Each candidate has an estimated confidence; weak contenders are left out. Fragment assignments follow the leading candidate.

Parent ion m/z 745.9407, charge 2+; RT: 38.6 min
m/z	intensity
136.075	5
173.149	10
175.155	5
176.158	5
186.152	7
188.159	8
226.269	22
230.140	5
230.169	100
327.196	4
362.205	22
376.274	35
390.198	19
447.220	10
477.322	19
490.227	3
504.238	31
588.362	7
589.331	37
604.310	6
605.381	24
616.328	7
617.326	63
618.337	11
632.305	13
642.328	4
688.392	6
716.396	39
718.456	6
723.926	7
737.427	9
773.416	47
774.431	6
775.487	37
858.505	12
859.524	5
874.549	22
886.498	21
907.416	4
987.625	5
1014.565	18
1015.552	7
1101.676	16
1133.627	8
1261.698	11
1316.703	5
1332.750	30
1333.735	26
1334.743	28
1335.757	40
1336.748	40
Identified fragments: y1 at 376.27, y2 at 477.32, y3 at 605.38, y4 at 718.46, y5 at 775.49, y6 at 874.55, y7 at 987.63, y9 at 1101.68, b1 at 390.20, b2 at 447.22, b3 at 504.24, b4 at 617.33, b5 at 716.40, b6 at 773.42, b7 at 886.50, b8 at 1014.57, y3-17 at 588.36, a1 at 362.21, a4 at 589.33, a7 at 858.51, parent-17(2+) at 737.43, intact tag at 230.17
Proposed peptide: (+229.16)-C(+57.02)GGIVGIQTK(+229.16)
Reliability: very strong
Not ruled out: none in contention
Formula: C59[13C]8H117N15[15N]2O18S | Mass error: -1.6 ppm | Intensity explained: 64% | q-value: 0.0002 | Stretches of unproven order: none

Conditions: The biological source of the sample is Homo sapiens. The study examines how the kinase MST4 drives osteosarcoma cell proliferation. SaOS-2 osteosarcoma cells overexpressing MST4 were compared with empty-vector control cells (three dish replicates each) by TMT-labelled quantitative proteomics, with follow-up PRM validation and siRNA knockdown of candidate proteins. Sample details: strain: SaOS-2; material: osteosarcoma cells; tmt mix: MST4 overexpression and empty vector control, three replicates each. Cleavage enzyme: trypsin. Acquired on Orbitrap Fusion with HCD.